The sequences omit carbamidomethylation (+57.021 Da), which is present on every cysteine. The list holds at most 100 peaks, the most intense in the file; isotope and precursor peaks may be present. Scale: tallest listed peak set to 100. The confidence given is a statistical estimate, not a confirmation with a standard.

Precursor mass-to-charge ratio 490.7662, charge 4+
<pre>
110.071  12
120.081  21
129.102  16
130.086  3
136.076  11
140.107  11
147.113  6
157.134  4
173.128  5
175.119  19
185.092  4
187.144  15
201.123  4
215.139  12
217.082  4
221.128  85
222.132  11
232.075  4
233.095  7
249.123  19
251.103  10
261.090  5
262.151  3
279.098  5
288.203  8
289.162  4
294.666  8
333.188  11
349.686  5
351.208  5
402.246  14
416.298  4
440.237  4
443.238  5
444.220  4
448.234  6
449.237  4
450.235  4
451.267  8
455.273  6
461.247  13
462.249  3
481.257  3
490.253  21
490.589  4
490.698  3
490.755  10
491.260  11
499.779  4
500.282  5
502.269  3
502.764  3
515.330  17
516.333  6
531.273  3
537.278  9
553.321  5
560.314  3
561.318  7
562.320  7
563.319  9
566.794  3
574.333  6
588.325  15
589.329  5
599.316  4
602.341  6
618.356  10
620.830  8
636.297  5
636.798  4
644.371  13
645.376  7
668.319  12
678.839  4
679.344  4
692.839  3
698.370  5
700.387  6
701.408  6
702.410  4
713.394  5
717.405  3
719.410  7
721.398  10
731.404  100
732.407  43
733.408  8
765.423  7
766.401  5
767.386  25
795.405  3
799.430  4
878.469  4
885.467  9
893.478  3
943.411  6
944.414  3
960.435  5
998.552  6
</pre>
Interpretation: MERPK[+56.0262]IQQQFSDLKR
Match confidence: likely, 70%
Runners-up: something else [long shot, 30%]
Measured neutral mass: 1959.036 Da
Peak assignments: 120.081 [Imm-F] | 175.119 [y1] | 233.095 [a2] | 261.090 [b2] | 349.686 [b5^2] | 416.298 [y3] | 448.234 [b10^3] | 502.269 [y8-H2O^2] | 502.764 [y8-NH3^2] | 566.794 [y9-NH3^2] | 618.356 [y5] | 698.370 [b5] | 765.423 [y6] | 893.478 [y7]

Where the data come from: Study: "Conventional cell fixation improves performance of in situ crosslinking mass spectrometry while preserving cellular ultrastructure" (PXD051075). Organisms in this study: Escherichia coli and Homo sapiens. The sample: strain: A549; material: cells; treatment: 4% formaldehyde fixation; dose: 1 mM labeling reagent; time: 30 min labeling; medium: Ham's F-12K with 10% FBS. Digested with trypsin. Recorded with HCD fragmentation (instrument: Orbitrap Eclipse).